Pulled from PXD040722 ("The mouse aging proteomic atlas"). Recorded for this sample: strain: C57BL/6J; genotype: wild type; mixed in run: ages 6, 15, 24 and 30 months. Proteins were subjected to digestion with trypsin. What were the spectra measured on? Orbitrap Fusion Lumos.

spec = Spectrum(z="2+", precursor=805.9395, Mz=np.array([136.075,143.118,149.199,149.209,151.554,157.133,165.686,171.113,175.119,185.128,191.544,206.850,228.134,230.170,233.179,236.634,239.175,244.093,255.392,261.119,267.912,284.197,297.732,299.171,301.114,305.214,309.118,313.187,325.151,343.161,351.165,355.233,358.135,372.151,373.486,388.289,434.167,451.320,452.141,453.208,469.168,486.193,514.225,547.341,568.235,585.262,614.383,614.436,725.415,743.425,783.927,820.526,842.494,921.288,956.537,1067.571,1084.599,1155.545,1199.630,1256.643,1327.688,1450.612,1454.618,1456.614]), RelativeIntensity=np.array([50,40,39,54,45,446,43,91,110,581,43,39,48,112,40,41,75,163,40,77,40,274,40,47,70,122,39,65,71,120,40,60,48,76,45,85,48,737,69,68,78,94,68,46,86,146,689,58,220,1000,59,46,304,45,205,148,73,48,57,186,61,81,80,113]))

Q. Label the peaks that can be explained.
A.
m/z 451.320: y1 +K[+304.2071]
m/z 614.383: y2 +Y
m/z 743.425: y3 +E
m/z 842.494: y4 +V
m/z 956.537: y5 +N
m/z 1084.599: y6 +Q
m/z 1199.630: y7 +D
m/z 1256.643: y8 +G
m/z 1327.688: y9 +A
m/z 185.128: b2 +AI
m/z 284.197: b3 +V
m/z 355.233: b4 +A
m/z 725.415: y3-H2O
m/z 1067.571: y6-NH3
m/z 157.133: a2
m/z 143.118: internal-VA-CO
m/z 171.113: internal-VA
m/z 228.134: internal-VAG
m/z 244.093: internal-DQ
m/z 301.114: internal-GDQ
m/z 325.151: internal-NVE-H2O
m/z 343.161: internal-NVE
m/z 358.135: internal-DQN
m/z 372.151: internal-AGDQ
m/z 136.075: imm. Y
m/z 305.214: cleaved tag

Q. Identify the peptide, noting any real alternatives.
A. AIVAGDQNVEYK[+304.2071]
Confidence in the match: 0.99

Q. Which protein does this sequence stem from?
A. Four and a half LIM domains protein 1 (Fhl1, P97447), residues 107 to 118.

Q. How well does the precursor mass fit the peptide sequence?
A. Compared with the calculated m/z (805.9391), the error amounts to +0.5 ppm.

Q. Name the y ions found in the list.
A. y1, y2, y3, y4, y5, y6, y7, y8 and y9.